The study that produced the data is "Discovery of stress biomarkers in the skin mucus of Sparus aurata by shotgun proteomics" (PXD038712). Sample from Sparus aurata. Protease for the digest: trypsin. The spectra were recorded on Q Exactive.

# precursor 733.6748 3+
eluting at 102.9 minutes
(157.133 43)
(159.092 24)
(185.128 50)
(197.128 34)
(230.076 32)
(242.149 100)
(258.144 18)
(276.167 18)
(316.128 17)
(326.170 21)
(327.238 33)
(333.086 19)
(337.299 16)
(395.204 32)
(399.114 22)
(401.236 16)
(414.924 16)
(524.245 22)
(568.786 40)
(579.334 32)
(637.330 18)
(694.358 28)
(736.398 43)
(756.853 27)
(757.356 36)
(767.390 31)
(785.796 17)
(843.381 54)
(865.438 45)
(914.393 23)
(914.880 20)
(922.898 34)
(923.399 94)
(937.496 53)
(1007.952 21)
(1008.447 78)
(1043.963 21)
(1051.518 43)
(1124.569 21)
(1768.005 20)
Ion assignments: 276.167 [y2]; 579.334 [y4]; 694.358 [y5]; 568.786 [y9++]; 756.853 [y12++]; 922.898 [y15++]; 1007.952 [y17++]; 185.128 [b2]; 242.149 [b3]; 914.393 [y15-NH3++]; 157.133 [a2]; 333.086 [internal C(cam)GD]; 757.356 [y12++ isotope]
Potential peptides:
1. LAGLC(cam)GDFNDVEVDDFRTR	90%
Modifications: carbamidomethylation on C5 | Calculated monoisotopic mass: 2198.0062 Da | Error: -1.7 ppm | Intensity explained: 35% | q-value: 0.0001 | Species: Sparus aurata | Precursor neutral mass: 2198.003 Da | Residues the ladder does not order: L1-A2, C5-D7, F8-D10, V11-D14, F16-R17, T18-R19